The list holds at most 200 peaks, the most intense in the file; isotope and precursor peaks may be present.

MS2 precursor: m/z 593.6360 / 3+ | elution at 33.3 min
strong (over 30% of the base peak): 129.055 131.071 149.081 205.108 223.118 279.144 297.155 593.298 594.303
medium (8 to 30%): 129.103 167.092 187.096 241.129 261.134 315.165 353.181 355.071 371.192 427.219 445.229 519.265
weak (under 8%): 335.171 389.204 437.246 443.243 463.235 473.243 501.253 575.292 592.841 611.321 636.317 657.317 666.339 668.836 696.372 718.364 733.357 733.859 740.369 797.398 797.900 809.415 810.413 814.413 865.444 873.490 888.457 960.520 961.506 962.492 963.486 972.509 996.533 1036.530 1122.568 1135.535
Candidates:
1) ANKEDVEKFQNDLTK, 0.99
Chemical formula: C76H123N21O28; Bonds covered: 7 of 14; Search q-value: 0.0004; Taxon: Plasmodium falciparum; Neutral mass: 1777.886 Da
Labelled peaks: 129.103 [y1-H2O]; 149.081 [b3-NH3++]; 297.155 [b3-NH3]; 611.321 [y10++]; 657.317 [b6]; 668.836 [y11++]; 718.364 [y6]; 733.357 [y12++]; 733.859 [y12++ isotope]; 797.398 [y13++]; 797.900 [y13++ isotope]; 865.444 [y7]; 1122.568 [y9]

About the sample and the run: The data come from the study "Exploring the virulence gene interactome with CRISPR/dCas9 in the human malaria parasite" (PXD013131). The origin of the sample is Plasmodium falciparum 3D7. The digesting enzyme was trypsin. Recorded with HCD fragmentation (instrument: Q Exactive HF-X).